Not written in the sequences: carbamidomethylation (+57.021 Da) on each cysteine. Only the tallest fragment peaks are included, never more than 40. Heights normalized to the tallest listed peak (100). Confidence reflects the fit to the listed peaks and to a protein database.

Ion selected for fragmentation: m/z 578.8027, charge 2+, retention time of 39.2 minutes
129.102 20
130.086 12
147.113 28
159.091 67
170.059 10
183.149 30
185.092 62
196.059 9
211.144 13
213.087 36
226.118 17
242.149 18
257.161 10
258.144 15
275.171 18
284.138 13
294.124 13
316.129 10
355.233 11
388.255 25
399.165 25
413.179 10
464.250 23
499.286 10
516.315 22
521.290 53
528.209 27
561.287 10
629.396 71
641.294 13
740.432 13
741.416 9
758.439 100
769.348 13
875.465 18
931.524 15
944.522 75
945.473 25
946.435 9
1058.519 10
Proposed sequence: DPWELQLQK
Assignment confidence: 0.99
PTMs: none
Elemental formula: C53H81N13O16
Theoretical neutral mass: 1155.5924 Da
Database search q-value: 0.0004
Measured neutral mass: 1155.591 Da
Order taken from the database: none
Fragment ions:
y1-18 129.102
y1-17 130.086
y1 147.113
imm(W) 159.091
a2 185.092
b2 213.087
internal-LQ 242.149
y2-18 257.161
y2-17 258.144
y2 275.171
internal-PW 284.138
internal-WE 316.129
internal-LQL 355.233
y3 388.255
b3 399.165
internal-PWE 413.179
y7-17^2+ 464.250
y4-17 499.286
y4 516.315
y8^2+ 521.290
b4 528.209
y5 629.396
b5 641.294
y6-18 740.432
y6-17 741.416
y6 758.439
b6 769.348
y7 944.522

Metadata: Conditions of this sample: run type: standard; material: synthetic tryptic peptide pool. The mass spectrometer used was Orbitrap Fusion ETD, with HCD as the fragmentation method. These are synthetic peptides, not a digest.